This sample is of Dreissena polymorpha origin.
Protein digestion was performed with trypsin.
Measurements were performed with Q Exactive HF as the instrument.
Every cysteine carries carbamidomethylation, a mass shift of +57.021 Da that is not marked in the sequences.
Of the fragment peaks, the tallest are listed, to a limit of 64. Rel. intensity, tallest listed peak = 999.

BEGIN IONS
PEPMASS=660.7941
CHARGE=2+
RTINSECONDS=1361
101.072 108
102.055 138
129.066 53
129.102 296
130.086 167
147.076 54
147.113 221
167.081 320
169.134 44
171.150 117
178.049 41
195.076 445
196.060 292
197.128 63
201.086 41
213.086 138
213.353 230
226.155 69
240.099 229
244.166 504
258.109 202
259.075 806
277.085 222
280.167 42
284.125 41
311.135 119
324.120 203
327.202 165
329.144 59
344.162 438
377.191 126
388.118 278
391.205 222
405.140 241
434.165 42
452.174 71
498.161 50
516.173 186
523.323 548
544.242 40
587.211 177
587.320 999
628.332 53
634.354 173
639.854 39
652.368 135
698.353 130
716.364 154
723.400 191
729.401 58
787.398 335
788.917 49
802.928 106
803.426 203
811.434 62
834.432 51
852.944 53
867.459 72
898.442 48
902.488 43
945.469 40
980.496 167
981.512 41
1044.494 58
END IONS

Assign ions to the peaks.
147.11: y1+ +K; 244.17: y2+ +P; 391.21: y3+ +M(ox); 587.32: y5+ +PV; 716.36: y6+ +E; 787.40: y7+ +A; 1044.49: y9+ +EQ; 277.09: b2+ +EM(ox); 129.10: y1-H2O+; 130.09: y1-NH3+; 226.16: y2-H2O+; 327.20: y3-CH4SO+; 523.32: y5-CH4SO+; 652.37: y6-CH4SO+; 698.35: y6-H2O+; 723.40: y7-CH4SO+; 898.44: y8-NH3+; 213.09: b2-CH4SO+; 259.08: b2-H2O+; 388.12: b3-H2O+; 516.17: b4-H2O+; 587.21: b5-H2O+; 102.06: a1+; 169.13: internal-PV-CO; 197.13: internal-PV; 201.09: internal-AE; 240.10: internal-EQ-H2O; 258.11: internal-EQ; 311.14: internal-EQA-H2O; 329.14: internal-EQA; 344.16: internal-PVM(ox); 101.07: immonium Q

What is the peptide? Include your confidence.
EM(ox)EQAEPVM(ox)PK
Est. probability: 0.99
Alternative assignments: none found

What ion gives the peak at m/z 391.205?
Peak m/z 391.205 -> y3+: the last 3 residues (MPK), charge 1+.

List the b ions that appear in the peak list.
b2.

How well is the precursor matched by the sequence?
-0.1 ppm, based on a calculated m/z of 660.7941.